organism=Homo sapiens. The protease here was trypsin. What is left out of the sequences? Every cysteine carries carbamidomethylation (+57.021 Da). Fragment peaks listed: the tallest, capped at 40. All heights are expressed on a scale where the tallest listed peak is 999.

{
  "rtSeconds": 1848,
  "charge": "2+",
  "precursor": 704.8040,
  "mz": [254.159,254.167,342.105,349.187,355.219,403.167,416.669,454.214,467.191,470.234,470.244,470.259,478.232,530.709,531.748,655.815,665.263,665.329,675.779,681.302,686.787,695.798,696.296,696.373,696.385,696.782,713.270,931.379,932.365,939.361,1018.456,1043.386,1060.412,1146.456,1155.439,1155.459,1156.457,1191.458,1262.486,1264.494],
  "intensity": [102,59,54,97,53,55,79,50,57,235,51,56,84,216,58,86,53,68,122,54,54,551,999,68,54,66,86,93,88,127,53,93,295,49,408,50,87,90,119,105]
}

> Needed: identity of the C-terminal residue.
Lysine (K)

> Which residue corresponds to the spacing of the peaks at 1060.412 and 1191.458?
A gap of 131.046 fits methionine (M), residue mass 131.040.

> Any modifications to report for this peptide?
The answer is yes: phosphorylation on Y5.

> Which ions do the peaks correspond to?
- y3 +MAK, 349.187
- y4 +E, 478.232
- y7 +Y[Phospho]FA, 939.361
- y9 +TD, 1155.439
- b2 +RP, 254.159
- b4 +TD, 470.234
- b5 +Y[Phospho], 713.270
- b7 +FA, 931.379
- b8 +E, 1060.412
- b8(2+), 530.709
- b9 +M, 1191.458
- b10 +A, 1262.486
- b8-NH3, 1043.386
- precursor-H3PO4(2+), 655.815
- precursor-H2O(2+), 695.798
- precursor-NH3(2+), 696.296
- internal-AEMA, 403.167

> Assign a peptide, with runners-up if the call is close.
RPTDY[Phospho]FAEMAK (confident)

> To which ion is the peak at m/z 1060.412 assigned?
The ion observed at m/z 1060.412 is b8. It represents the first 8 residues (RPTDYFAE), charge 1+.

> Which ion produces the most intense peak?
What appears at m/z 696.296 is precursor-NH3(2+), namely the whole peptide after loss of ammonia.

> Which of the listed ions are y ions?
y3, y4, y7 and y9.

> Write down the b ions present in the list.
b2, b4, b5, b7, b8, b9 and b10.